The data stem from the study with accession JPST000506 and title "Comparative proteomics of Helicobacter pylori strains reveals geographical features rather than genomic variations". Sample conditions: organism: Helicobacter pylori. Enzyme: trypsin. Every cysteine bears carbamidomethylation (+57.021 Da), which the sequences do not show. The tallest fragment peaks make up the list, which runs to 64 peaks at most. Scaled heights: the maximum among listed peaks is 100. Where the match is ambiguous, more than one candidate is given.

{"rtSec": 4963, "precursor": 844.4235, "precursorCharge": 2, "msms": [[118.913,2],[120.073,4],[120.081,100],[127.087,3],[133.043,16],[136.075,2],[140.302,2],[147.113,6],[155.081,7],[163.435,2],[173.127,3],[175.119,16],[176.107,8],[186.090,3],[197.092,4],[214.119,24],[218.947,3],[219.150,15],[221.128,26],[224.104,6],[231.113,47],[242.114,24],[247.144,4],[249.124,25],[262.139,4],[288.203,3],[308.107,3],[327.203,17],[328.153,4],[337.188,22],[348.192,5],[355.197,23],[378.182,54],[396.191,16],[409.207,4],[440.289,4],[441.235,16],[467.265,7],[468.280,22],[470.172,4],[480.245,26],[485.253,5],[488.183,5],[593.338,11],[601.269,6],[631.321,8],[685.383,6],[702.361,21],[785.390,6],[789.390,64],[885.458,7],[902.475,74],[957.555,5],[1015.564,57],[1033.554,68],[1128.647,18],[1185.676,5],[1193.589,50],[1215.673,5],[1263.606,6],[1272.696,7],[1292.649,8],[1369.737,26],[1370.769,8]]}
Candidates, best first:
1. FTFVCPTEIIAFDK 99%
PTMs: only the fixed ones
Elemental formula: C80H118N16O22S
Calculated mass: 1686.8327 Da
Matched intensity: 48%
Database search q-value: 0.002
Protein: Alkyl hydroperoxide reductase C (ahpC, P21762)
Location: 45-58
Organism: Helicobacter pylori
Order not fixed by the main ion series: F1-T2, P6-I9
Labelled peaks: imm. F = 120.08, imm. C(cam) = 133.04, y(1) = 147.11, internal FV-CO = 219.15, a(2) = 221.13, b(2)-H2O = 231.11, internal FV = 247.14, b(2) = 249.12, y(2) = 262.14, internal PTE = 328.15, internal TFV = 348.19, b(3)-H2O = 378.18, b(3) = 396.19, y(3) = 409.21, internal PTEI = 441.24, y(4) = 480.25, internal CPTE = 488.18, y(5) = 593.34, y(9) = 1033.55, y(10) = 1193.59, y(11) = 1292.65